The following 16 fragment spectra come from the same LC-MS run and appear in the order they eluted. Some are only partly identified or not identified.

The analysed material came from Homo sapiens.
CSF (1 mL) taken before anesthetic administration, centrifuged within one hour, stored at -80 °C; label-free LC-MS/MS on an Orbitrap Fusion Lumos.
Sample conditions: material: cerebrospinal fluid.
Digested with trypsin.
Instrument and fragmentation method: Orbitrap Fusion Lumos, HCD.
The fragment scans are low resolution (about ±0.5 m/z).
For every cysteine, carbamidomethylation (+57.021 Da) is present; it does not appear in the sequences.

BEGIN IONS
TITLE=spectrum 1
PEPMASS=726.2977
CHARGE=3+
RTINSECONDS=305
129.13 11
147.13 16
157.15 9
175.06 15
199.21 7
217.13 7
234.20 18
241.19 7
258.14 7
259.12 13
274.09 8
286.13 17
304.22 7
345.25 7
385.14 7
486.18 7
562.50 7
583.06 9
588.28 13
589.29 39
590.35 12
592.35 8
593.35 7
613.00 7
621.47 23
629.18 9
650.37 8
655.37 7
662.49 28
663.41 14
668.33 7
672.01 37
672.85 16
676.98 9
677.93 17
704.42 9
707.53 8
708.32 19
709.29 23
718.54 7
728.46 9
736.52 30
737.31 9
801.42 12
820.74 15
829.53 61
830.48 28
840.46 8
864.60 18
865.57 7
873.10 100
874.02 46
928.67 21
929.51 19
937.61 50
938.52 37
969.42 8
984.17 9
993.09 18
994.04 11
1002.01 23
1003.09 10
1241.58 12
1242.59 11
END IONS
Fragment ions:
m/z 147.13: y1
m/z 234.20: y2
m/z 589.29: y5
m/z 840.46: y7
m/z 969.42: y8
m/z 1241.58: y11
m/z 621.47: y11 2+
m/z 672.01: y12 2+
m/z 736.52: y13 2+
m/z 829.53: y15 2+
m/z 873.10: y16 2+
m/z 937.61: y17 2+
m/z 1002.01: y18 2+
m/z 668.33: y18 3+
m/z 175.06: b2
m/z 304.22: b3
m/z 129.13: y1-H2O
m/z 345.25: y3-H2O
m/z 708.32: y6-H2O
m/z 709.29: y6-NH3
m/z 993.09: y18-H2O 2+
m/z 157.15: b2-H2O
m/z 286.13: b3-H2O
m/z 590.35: y5 13C
m/z 1242.59: y11 13C
Call: SSQ(+0.98)ESGEETGSQENHPQ(+0.98)ESK [75%] or SSQ(+0.98)ESGEETGSQEN(+0.98)HPQESK [15%]
Same sequence; the site is what is uncertain.

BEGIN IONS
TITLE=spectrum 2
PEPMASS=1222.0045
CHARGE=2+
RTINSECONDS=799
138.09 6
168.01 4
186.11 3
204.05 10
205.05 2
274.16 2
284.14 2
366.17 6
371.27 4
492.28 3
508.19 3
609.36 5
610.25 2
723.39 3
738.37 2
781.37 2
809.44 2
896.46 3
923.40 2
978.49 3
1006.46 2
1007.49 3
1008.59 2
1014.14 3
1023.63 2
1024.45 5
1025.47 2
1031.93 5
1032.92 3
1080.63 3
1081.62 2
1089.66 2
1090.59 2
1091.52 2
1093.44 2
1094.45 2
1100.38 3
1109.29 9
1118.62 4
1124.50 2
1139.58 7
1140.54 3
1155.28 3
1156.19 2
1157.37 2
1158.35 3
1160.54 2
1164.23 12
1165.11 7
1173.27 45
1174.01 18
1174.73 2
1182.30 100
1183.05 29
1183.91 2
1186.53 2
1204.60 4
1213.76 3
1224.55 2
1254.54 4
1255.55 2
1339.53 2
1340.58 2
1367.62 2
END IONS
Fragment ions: no ion series assigned
Call: not identified

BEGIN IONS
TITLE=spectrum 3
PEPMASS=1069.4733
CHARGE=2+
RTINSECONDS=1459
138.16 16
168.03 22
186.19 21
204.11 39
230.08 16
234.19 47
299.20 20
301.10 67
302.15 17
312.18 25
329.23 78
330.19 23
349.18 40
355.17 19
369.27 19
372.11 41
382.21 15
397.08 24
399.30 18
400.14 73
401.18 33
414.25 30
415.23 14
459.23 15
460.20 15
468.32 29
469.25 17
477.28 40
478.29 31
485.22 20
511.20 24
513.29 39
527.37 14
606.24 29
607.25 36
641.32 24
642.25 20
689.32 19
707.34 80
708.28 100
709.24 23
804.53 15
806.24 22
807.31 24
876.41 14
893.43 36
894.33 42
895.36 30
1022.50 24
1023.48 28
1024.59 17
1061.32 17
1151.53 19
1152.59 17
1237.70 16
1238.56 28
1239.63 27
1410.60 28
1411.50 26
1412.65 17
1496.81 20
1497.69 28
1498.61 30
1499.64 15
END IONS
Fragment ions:
m/z 234.19: y2
m/z 349.18: y3
m/z 477.28: y4
m/z 606.24: y5
m/z 707.34: y6
m/z 893.43: y8
m/z 1022.50: y9
m/z 1151.53: y10
m/z 1238.56: y11
m/z 1410.60: y13
m/z 1497.69: y14
m/z 329.23: b3
m/z 400.14: b4
m/z 513.29: b5
m/z 641.32: b6
m/z 459.23: y4-H2O
m/z 460.20: y4-NH3
m/z 689.32: y6-H2O
m/z 876.41: y8-NH3
m/z 804.53: y15-H2O 2+
m/z 312.18: b3-NH3
m/z 382.21: b4-H2O
m/z 301.10: a3
m/z 485.22: a5
m/z 1152.59: y10 13C
m/z 1239.63: y11 13C
m/z 1411.50: y13 13C
m/z 1498.61: y14 13C
Call: VDNALQSGN(+0.98)SQ(+0.98)ESVTEQDSK [70%] or VDNALQ(+0.98)SGNSQ(+0.98)ESVTEQDSK [15%]
Same sequence; the site is what is uncertain.

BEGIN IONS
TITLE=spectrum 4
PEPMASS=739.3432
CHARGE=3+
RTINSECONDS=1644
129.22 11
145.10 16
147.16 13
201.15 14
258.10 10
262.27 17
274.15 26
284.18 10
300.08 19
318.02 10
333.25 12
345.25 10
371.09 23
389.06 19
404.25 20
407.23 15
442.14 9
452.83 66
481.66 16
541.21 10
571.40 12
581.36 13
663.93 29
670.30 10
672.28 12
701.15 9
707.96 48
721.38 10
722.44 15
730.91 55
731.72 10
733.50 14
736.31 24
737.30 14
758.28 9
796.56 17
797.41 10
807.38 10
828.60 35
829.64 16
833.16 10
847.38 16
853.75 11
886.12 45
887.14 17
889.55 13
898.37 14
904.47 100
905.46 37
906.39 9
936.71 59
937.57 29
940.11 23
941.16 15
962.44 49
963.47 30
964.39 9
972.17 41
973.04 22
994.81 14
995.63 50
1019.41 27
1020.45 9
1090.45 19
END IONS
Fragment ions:
m/z 147.16: y1
m/z 736.31: y6
m/z 962.44: y8
m/z 828.60: y15 2+
m/z 886.12: y16 2+
m/z 936.71: y17 2+
m/z 972.17: y18 2+
m/z 145.10: b2
m/z 274.15: b3
m/z 571.40: b12 2+
m/z 847.38: y7-H2O
m/z 733.50: precursor-H2O 3+
m/z 737.30: y6 13C
m/z 963.47: y8 13C
Call: SGEATDGARPQALPEPM(+15.99)Q(+0.98)ESK [80%] or SGEATDGARPQALPEP(+15.99)MQ(+0.98)ESK [5%]
Same sequence; the site is what is uncertain.

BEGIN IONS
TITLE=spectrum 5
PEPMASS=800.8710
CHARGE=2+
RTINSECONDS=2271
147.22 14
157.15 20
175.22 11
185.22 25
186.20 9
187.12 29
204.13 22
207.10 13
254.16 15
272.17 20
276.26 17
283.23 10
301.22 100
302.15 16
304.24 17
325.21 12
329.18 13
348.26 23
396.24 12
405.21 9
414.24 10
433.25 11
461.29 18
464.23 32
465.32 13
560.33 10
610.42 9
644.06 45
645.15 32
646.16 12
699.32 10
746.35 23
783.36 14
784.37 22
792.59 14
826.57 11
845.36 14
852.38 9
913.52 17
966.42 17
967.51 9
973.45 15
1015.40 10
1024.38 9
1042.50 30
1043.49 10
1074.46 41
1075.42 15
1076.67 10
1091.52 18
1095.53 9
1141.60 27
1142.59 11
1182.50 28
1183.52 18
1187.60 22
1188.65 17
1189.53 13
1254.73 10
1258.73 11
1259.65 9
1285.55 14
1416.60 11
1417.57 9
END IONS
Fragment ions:
m/z 147.22: y1
m/z 204.13: y2
m/z 301.22: y3
m/z 464.23: y4
m/z 852.38: y7
m/z 966.42: y8
m/z 1095.53: y9
m/z 1182.50: y10
m/z 1416.60: y12
m/z 185.22: b2
m/z 272.17: b3
m/z 1024.38: b9
m/z 187.12: y2-NH3
m/z 283.23: y3-H2O
m/z 560.33: y5-NH3
m/z 254.16: b3-H2O
m/z 157.15: a2
m/z 465.32: y4 13C
m/z 967.51: y8 13C
m/z 1183.52: y10 13C
m/z 1417.57: y12 13C
Call: IASFSQ(+0.98)NCDIYPGK [70%] or IASFSQN(+0.98)CDIYPGK [25%]
Same sequence; the site is what is uncertain.

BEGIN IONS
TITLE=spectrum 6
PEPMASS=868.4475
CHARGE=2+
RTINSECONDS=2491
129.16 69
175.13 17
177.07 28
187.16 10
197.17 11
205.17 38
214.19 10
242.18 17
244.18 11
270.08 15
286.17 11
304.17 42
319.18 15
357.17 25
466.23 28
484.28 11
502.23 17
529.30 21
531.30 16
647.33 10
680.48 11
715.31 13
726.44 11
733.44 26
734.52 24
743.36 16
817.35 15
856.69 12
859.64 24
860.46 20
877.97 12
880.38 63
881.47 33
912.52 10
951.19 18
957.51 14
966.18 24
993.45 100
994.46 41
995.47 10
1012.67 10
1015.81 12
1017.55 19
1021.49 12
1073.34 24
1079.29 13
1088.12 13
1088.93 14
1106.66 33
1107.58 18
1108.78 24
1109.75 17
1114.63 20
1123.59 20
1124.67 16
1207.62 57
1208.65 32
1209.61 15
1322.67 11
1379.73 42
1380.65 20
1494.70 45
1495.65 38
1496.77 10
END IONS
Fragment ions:
m/z 175.13: y1
m/z 304.17: y2
m/z 531.30: y4
m/z 733.44: y6
m/z 880.38: y7
m/z 993.45: y8
m/z 1106.66: y9
m/z 1207.62: y10
m/z 1322.67: y11
m/z 1379.73: y12
m/z 1494.70: y13
m/z 242.18: b2
m/z 357.17: b3
m/z 529.30: b5
m/z 743.36: b7
m/z 502.23: b9 2+
m/z 286.17: y2-H2O
m/z 715.31: y6-H2O
m/z 726.44: b7-NH3
m/z 214.19: a2
m/z 859.64: precursor-H2O 2+
m/z 881.47: y7 13C
m/z 994.46: y8 13C
m/z 1107.58: y9 13C
m/z 1208.65: y10 13C
m/z 1380.65: y12 13C
m/z 1495.65: y13 13C
Call: KIDGDTIIFSN(+0.98)VQER [60%] or KIDGDTIIFSNVQ(+0.98)ER [35%]
Same sequence; the site is what is uncertain.

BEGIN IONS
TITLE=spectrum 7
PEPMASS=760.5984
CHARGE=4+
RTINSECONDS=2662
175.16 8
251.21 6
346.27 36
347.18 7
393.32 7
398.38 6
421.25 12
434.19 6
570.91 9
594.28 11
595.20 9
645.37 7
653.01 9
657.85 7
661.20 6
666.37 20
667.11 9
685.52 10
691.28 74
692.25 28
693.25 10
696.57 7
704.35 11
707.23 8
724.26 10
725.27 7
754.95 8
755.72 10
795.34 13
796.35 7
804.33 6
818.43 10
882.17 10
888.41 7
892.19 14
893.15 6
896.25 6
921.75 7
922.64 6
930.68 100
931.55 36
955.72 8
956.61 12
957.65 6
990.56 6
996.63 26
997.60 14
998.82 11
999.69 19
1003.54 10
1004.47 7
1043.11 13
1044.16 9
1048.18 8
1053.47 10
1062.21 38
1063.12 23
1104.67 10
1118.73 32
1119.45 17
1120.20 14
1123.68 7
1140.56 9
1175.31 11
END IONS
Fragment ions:
m/z 175.16: y1
m/z 434.19: y4
m/z 594.28: y5
m/z 691.28: y6
m/z 346.27: y6 2+
m/z 804.33: y7
m/z 892.19: y17 2+
m/z 999.69: y19 2+
m/z 1043.11: y20 2+
m/z 724.26: b6
m/z 795.34: b7
m/z 398.38: b7 2+
m/z 657.85: b12 2+
m/z 896.25: b16 2+
m/z 996.63: b19 2+
m/z 1062.21: b20 2+
m/z 1118.73: b21 2+
m/z 1175.31: b22 2+
m/z 990.56: y19-H2O 2+
m/z 707.23: b6-NH3
m/z 818.43: b15-H2O 2+
m/z 692.25: y6 13C
m/z 796.35: b7 13C
Call: HQ(+0.98)EAQEACSSQGLILHGSGMLLPCGSDR [50%] or HQEAQ(+0.98)EACSSQGLILHGSGMLLPCGSDR [45%]
Same sequence; the site is what is uncertain.

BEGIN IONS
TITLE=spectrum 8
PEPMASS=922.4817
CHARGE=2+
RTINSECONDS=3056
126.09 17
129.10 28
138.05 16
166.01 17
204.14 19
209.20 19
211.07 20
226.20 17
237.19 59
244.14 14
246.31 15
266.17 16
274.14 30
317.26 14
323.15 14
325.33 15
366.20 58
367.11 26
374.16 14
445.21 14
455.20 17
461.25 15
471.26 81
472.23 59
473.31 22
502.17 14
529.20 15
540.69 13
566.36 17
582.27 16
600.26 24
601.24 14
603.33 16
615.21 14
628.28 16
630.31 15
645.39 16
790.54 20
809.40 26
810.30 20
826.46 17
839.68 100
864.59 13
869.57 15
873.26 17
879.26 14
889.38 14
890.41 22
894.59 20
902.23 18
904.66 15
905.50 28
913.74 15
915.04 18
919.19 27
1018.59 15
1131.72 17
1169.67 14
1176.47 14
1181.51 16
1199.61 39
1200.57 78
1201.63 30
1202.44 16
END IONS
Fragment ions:
m/z 246.31: y2
m/z 317.26: y3
m/z 374.16: y4
m/z 471.26: y5
m/z 600.26: y6
m/z 826.46: y8
m/z 873.26: y15 2+
m/z 237.19: b2
m/z 366.20: b3
m/z 529.20: b4
m/z 790.54: b6
m/z 889.38: b7
m/z 1018.59: b8
m/z 1131.72: b9
m/z 129.10: y1-H2O
m/z 582.27: y6-H2O
m/z 209.20: a2
m/z 913.74: precursor-H2O 2+
Call: VHQ(+0.98)YFNVELIQ(+0.98)PGAVK [98%]
Theoretical neutral mass: 1842.9516 Da
Intensity explained: 31%
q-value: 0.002
Residues whose order the peaks leave open: F5-N6, V15-K16

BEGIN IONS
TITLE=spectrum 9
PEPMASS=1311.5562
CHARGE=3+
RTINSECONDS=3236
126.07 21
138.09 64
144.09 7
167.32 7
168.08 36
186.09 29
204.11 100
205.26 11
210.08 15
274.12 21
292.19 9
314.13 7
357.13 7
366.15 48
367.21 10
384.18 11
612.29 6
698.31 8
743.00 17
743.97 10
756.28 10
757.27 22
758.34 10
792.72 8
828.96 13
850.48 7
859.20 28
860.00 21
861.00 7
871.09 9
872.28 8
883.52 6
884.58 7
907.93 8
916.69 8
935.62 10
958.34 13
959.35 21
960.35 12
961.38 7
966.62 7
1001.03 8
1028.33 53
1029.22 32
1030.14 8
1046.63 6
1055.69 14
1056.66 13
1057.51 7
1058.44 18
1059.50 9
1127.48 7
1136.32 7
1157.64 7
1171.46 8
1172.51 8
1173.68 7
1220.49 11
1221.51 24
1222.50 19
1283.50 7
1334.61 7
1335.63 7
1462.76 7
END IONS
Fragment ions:
m/z 757.27: y6
m/z 959.35: y8
m/z 1058.44: y9
m/z 1221.51: y10
m/z 1334.61: y11
m/z 1462.76: y13
m/z 966.62: y18 2+
m/z 1001.03: b18 2+
m/z 758.34: y6 13C
m/z 960.35: y8 13C
m/z 1059.50: y9 13C
m/z 1222.50: y10 13C
m/z 1335.63: y11 13C
Call: SMQPGSDQNHFCQPTDVAVDPGTGAIYVSDGYCN(+0.98)SR selected as M+1 [70%] or SMQPGSDQNHFCQ(+0.98)PTDVAVDPGTGAIYVSDGYCN(+0.98)SR [5%] or SMQ(+0.98)PGSDQNHFCQPTDVAVDPGTGAIYVSDGYCN(+0.98)SR [5%]

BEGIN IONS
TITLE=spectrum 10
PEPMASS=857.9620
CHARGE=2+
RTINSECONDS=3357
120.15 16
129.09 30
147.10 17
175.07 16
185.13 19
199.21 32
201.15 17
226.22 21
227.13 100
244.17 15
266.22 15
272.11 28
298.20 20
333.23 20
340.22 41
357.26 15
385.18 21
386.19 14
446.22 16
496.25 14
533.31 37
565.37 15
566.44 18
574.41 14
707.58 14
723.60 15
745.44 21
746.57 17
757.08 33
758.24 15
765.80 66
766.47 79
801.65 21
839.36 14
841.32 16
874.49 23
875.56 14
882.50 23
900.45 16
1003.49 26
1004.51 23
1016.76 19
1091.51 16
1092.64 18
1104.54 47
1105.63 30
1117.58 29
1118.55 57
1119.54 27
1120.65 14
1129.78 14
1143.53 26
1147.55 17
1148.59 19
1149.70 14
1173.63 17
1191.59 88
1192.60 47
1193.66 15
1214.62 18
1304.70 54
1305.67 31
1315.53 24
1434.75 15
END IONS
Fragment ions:
m/z 147.10: y1
m/z 333.23: y3
m/z 446.22: y4
m/z 533.31: y5
m/z 745.44: y7
m/z 874.49: y8
m/z 1003.49: y9
m/z 1104.54: y10
m/z 1191.59: y11
m/z 1304.70: y12
m/z 765.80: y14 2+
m/z 801.65: y15 2+
m/z 185.13: b2
m/z 841.32: b8
m/z 129.09: y1-H2O
m/z 1173.63: y11-H2O
m/z 757.08: y14-H2O 2+
m/z 496.25: a5
m/z 875.56: y8 13C
m/z 1105.63: y10 13C
m/z 1192.60: y11 13C
m/z 1305.67: y12 13C
Call: IAPQ(+0.98)LSTEELVSLGEK [85%] or IAPQLSTEELVSLGEK selected as M+1 [5%]
The extra dalton could be deamidation or an isotope peak.
Theoretical neutral mass: 1713.9036 Da
Intensity explained: 41%
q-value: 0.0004
Residues whose order the peaks leave open: P3-Q4, L10-V11, G14-E15

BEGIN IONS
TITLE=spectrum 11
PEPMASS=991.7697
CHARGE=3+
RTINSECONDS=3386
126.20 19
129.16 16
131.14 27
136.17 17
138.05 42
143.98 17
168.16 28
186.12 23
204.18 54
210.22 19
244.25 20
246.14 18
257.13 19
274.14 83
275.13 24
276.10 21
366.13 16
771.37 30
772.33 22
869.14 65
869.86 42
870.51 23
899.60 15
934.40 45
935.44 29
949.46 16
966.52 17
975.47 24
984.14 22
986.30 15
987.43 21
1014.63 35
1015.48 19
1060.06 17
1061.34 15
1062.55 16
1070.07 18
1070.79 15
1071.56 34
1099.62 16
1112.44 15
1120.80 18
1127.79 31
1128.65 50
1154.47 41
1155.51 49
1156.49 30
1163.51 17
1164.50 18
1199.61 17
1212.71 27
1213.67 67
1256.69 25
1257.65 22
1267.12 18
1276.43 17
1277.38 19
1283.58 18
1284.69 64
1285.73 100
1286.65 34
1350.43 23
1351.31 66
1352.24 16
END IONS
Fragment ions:
m/z 771.37: y7
m/z 934.40: y8
m/z 1154.47: y10
m/z 1283.58: y11
m/z 869.86: y15 2+
m/z 1014.63: y17 2+
m/z 1070.79: y18 2+
m/z 1127.79: y19 2+
m/z 1256.69: y22 2+
m/z 1350.43: y24 2+
m/z 274.14: b2
m/z 246.14: a2
m/z 136.17: immonium Y
m/z 935.44: y8 13C
Call: LCMGSGLNLCEPN(+0.98)N(+0.98)KEGYYGYTGAFR [70%]

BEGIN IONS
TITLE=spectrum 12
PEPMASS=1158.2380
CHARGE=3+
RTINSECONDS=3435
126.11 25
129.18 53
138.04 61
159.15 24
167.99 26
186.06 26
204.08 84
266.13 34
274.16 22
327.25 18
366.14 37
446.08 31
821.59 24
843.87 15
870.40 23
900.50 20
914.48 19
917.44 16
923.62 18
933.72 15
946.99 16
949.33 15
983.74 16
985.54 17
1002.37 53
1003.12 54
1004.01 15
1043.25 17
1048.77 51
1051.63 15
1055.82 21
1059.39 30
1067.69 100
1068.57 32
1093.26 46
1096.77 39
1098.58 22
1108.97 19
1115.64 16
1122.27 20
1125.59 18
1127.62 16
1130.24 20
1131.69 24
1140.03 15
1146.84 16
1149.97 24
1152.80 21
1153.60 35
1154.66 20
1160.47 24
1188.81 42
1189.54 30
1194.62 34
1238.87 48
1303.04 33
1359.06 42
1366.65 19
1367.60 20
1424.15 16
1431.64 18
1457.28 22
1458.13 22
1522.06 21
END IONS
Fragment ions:
m/z 204.08: y2
m/z 446.08: y4
m/z 366.14: y7 2+
m/z 1093.26: y11
m/z 1194.62: y12
m/z 1002.37: y19 2+
m/z 1366.65: y25 2+
m/z 949.33: y26 3+
m/z 274.16: b2
m/z 870.40: b8
m/z 1098.58: b10
m/z 1140.03: b20 2+
m/z 186.06: y2-H2O
Call: WSGPLSLQ(+0.98)EVDEQPQHPLHVTYAGAAVDELGK [40%] or WSGPLSLQEVDEQPQ(+0.98)HPLHVTYAGAAVDELGK [10%] or WSGPLSLQEVDEQ(+0.98)PQHPLHVTYAGAAVDELGK [5%]
Same sequence; the site is what is uncertain.

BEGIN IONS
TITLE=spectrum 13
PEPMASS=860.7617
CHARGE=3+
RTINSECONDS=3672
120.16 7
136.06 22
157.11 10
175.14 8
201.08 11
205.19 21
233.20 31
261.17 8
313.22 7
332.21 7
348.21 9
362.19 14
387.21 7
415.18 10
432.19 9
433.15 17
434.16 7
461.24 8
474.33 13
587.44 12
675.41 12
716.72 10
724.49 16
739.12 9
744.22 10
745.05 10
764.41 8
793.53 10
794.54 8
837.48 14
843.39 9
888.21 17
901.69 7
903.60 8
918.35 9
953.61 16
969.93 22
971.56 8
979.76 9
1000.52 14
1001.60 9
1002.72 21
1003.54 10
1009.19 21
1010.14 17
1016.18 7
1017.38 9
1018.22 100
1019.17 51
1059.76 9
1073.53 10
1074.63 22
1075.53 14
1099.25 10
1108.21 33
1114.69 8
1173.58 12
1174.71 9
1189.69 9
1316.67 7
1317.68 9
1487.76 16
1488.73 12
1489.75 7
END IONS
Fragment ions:
m/z 175.14: y1
m/z 387.21: y3
m/z 474.33: y4
m/z 587.44: y5
m/z 724.49: y6
m/z 837.48: y7
m/z 1000.52: y8
m/z 1114.69: y9
m/z 1316.67: y11
m/z 1487.76: y13
m/z 744.22: y13 2+
m/z 888.21: y16 2+
m/z 969.93: y17 2+
m/z 1018.22: y18 2+
m/z 1074.63: y19 2+
m/z 233.20: b2
m/z 362.19: b3
m/z 433.15: b4
m/z 157.11: y1-H2O
m/z 1009.19: y18-H2O 2+
m/z 415.18: b4-H2O
m/z 205.19: a2
m/z 136.06: immonium Y
m/z 1001.60: y8 13C
m/z 1488.73: y13 13C
Call: TMQ(+0.98)ALPYSTVGNSN(+0.98)NYLHLSVLR [70%] or TMQ(+0.98)ALPYSTVGN(+0.98)SNNYLHLSVLR [15%] or TMQ(+0.98)ALPYSTVGNSNN(+0.98)YLHLSVLR [15%]
Same sequence; the site is what is uncertain.

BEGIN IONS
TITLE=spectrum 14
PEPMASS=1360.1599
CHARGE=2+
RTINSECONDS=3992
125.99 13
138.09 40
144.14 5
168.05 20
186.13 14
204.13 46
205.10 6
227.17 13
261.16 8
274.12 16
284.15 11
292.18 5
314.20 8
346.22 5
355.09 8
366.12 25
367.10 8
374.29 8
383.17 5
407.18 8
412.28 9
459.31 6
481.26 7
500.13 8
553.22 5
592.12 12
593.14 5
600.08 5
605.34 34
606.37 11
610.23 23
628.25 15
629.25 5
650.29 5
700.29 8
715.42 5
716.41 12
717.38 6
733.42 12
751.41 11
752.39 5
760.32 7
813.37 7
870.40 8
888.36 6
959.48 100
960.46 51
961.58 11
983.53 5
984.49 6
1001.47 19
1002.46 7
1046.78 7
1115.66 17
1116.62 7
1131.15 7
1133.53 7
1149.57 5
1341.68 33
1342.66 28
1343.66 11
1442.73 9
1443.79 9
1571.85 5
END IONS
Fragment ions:
m/z 407.18: y3
m/z 605.34: y5
m/z 733.42: y6
m/z 959.48: y8
m/z 1115.66: y10
m/z 1341.68: y12
m/z 1442.73: y13
m/z 1571.85: y14
m/z 1046.78: y18 2+
m/z 186.13: b3
m/z 412.28: b5
m/z 628.25: b7
m/z 888.36: b9
m/z 1001.47: b10
m/z 715.42: y6-H2O
m/z 716.41: y6-NH3
m/z 168.05: b3-H2O
m/z 481.26: b6-H2O
m/z 610.23: b7-H2O
m/z 870.40: b9-H2O
m/z 983.53: b10-H2O
m/z 606.37: y5 13C
m/z 629.25: b7 13C
m/z 717.38: y6-NH3 13C
m/z 960.46: y8 13C
m/z 1002.46: b10 13C
m/z 1116.62: y10 13C
m/z 1342.66: y12 13C
m/z 1443.79: y13 13C
Call: GAGPESEPYIFQ(+0.98)TPEGVPEQPTFLK [90%]
Theoretical neutral mass: 2718.3065 Da
Intensity explained: 58%
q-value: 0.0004
Residues whose order the peaks leave open: G1-G3, P4-E5, S6-E7, P8-Y9, P14-E15, G16-V17, P18-E19, P21-T22, F23-K25

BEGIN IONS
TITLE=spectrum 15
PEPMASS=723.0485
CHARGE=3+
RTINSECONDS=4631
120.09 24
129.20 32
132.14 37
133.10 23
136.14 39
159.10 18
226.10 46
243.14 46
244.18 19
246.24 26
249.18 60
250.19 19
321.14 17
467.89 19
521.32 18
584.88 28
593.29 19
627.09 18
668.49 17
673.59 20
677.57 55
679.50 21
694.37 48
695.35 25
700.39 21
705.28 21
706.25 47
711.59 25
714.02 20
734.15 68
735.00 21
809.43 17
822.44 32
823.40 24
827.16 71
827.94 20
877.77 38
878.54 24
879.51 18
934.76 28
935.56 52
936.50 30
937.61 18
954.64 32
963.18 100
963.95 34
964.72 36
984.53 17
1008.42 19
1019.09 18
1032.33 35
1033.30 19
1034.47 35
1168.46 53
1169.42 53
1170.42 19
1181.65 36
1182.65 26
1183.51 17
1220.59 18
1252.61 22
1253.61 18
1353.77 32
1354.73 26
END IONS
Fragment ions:
m/z 246.24: y2
m/z 593.29: y5
m/z 694.37: y6
m/z 822.44: y7
m/z 935.56: y8
m/z 1034.47: y9
m/z 1181.65: y10
m/z 1252.61: y11
m/z 627.09: y11 2+
m/z 1353.77: y12
m/z 677.57: y12 2+
m/z 734.15: y13 2+
m/z 827.16: y14 2+
m/z 877.77: y15 2+
m/z 934.76: y16 2+
m/z 963.18: y17 2+
m/z 243.14: b2
m/z 673.59: b12 2+
m/z 668.49: y12-H2O 2+
m/z 226.10: b2-NH3
m/z 120.09: immonium F
m/z 159.10: immonium W
m/z 695.35: y6 13C
m/z 936.50: y8 13C
m/z 1182.65: y10 13C
m/z 1253.61: y11 13C
m/z 1354.73: y12 13C
Call: NQGNTWLTAFVLKTFAQ(+0.98)AR [95%]
Theoretical neutral mass: 2166.1222 Da
Intensity explained: 50%
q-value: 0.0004
Residues whose order the peaks leave open: N1-Q2, F15-Q17, A18-R19

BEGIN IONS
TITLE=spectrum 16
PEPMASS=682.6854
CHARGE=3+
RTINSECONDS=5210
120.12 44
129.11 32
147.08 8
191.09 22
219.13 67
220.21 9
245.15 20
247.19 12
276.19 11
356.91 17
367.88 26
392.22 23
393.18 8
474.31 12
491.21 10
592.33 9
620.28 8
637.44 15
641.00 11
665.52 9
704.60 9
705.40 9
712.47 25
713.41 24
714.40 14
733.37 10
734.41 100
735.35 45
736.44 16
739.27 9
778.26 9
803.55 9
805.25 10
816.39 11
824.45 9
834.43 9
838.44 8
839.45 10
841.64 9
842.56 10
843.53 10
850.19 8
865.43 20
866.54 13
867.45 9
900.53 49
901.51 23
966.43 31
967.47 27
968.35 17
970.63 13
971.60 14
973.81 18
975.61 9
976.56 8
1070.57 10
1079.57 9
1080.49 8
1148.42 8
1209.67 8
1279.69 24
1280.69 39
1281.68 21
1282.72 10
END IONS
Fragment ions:
m/z 474.31: y4
m/z 637.44: y5
m/z 734.41: y6
m/z 367.88: y6 2+
m/z 865.43: y7
m/z 966.43: y8
m/z 1079.57: y9
m/z 850.19: y14 2+
m/z 219.13: b2
m/z 592.33: b5
m/z 739.27: b6
m/z 838.44: b7
m/z 191.09: a2
m/z 120.12: immonium F
m/z 735.35: y6 13C
m/z 866.54: y7 13C
Call: AFQ(+0.98)PFFVELTMPYSVIR [95%]
Theoretical neutral mass: 2045.0332 Da
Intensity explained: 39%
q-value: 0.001
Residues whose order the peaks leave open: A1-F2, P4-F5, S14-R17